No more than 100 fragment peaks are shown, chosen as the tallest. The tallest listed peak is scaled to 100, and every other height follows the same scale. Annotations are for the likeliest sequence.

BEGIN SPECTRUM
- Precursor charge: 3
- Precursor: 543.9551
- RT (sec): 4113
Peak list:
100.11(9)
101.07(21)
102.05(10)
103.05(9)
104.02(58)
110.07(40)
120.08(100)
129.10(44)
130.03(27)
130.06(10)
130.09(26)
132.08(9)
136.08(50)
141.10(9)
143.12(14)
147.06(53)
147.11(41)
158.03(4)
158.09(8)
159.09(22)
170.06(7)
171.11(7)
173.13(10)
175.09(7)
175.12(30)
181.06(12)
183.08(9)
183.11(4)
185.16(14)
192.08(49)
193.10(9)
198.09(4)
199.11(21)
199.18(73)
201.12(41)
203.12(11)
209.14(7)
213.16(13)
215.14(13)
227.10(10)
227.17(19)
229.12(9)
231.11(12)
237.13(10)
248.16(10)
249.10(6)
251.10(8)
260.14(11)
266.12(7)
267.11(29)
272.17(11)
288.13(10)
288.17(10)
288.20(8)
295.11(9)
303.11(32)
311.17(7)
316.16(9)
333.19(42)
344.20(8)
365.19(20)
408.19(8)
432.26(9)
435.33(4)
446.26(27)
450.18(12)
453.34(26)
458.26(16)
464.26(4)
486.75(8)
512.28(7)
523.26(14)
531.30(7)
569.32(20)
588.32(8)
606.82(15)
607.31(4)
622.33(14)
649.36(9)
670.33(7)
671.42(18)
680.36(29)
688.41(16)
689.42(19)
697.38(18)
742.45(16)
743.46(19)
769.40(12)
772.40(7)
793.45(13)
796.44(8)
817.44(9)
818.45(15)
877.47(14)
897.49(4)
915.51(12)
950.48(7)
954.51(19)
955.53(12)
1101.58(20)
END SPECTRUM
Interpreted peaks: 101.07 is imm Q, 110.07 is imm H, 120.08 is imm F, 129.10 is y1-18, 130.09 is y1-17, 147.11 is y1, 159.09 is imm W, 316.16 is y2-17, 333.19 is y2, 365.19 is int VQH, 432.26 is y3, 569.32 is y4, 697.38 is y5, 796.44 is y6, 897.49 is y7, 954.51 is y8, 1101.58 is y9
Suggested sequence: ALLCQFGTVQHVWK, 99%
Mods: none
Bonds covered: 9 of 13
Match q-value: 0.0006
Source protein: CD177 antigen (CD177, Q8N6Q3)
Protein positions: 21-34
Species: Homo sapiens
Precursor neutral mass: 1628.843 Da
Termini: one end was not made by the enzyme
Residues the ladder does not order: A1-Q5

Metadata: The study's record names Mycobacterium tuberculosis and Homo sapiens. Recorded for this sample: extract: FASP tryptic digest. Cleavage enzyme: trypsin. Instrument: Q Exactive (fragmentation by HCD).